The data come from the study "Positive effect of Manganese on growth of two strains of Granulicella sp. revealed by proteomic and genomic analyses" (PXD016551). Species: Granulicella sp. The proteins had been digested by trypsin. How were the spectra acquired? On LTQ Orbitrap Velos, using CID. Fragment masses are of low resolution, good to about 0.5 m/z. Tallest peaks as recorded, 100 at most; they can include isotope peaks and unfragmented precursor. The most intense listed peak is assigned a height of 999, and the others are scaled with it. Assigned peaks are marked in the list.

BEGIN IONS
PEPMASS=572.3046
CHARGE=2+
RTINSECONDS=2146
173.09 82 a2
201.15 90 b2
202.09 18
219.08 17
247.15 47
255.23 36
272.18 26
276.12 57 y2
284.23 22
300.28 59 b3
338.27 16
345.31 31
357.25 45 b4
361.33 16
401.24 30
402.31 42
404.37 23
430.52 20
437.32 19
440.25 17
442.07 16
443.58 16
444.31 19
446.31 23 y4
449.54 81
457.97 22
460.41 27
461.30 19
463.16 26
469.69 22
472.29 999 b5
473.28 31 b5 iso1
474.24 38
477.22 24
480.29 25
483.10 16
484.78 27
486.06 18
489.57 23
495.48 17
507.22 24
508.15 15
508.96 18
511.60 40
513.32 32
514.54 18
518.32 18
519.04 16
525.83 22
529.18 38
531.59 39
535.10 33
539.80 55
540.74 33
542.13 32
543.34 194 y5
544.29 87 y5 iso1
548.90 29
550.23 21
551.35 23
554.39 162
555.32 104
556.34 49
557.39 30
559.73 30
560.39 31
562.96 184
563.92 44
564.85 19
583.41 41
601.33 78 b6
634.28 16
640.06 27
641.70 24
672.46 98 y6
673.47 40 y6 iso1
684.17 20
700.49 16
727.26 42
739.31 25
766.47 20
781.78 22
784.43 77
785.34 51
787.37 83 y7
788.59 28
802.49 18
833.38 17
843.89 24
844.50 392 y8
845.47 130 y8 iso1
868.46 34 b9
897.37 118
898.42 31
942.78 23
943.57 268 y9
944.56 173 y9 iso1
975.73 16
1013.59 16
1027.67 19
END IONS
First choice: SIVGDEPGITR - secure, 99%
Modifications: none
Monoisotopic mass: 1142.5932 Da
Explained intensity: 53%
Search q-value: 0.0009
Order not fixed by the main ion series: S1-I2, G8-I9, T10-R11